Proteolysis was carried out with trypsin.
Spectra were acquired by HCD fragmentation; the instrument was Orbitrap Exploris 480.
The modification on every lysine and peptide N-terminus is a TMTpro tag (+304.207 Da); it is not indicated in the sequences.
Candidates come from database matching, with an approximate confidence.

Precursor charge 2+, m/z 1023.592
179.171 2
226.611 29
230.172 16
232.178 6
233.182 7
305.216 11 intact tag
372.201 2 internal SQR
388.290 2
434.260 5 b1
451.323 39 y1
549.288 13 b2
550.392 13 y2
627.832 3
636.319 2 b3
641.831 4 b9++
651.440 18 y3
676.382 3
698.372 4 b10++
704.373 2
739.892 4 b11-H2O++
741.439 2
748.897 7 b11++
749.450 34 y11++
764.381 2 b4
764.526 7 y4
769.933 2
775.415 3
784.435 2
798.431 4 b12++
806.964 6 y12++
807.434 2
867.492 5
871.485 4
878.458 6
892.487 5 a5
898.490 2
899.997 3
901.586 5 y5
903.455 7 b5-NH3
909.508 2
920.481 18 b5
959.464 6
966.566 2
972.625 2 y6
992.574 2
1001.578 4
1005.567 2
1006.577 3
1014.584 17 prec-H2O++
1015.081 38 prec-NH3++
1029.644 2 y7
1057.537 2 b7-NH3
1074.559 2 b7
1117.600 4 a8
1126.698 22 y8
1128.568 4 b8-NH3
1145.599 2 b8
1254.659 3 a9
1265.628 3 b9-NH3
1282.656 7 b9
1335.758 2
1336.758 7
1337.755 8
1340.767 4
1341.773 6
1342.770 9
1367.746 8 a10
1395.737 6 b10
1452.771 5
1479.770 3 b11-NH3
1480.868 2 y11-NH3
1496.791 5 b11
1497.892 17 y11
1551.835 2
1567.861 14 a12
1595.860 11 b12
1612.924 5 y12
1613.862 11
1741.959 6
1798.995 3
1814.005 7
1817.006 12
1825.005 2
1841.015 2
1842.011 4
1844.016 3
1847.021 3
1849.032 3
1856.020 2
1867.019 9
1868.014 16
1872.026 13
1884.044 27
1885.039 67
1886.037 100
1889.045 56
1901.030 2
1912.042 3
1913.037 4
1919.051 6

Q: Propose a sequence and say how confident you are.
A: EDSQRPGAHLTVK
How sure: firm
Also possible: none found

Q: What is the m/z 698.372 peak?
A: The peak at m/z 698.372 is b10++: the first 10 residues (EDSQRPGAHL), charge 2+.

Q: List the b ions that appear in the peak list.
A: b1, b2, b3, b4, b5, b7, b8, b9, b10, b11 and b12.

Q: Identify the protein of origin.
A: Heterogeneous nuclear ribonucleoprotein A1 (Hnrnpa1, P49312), residues 93 to 105.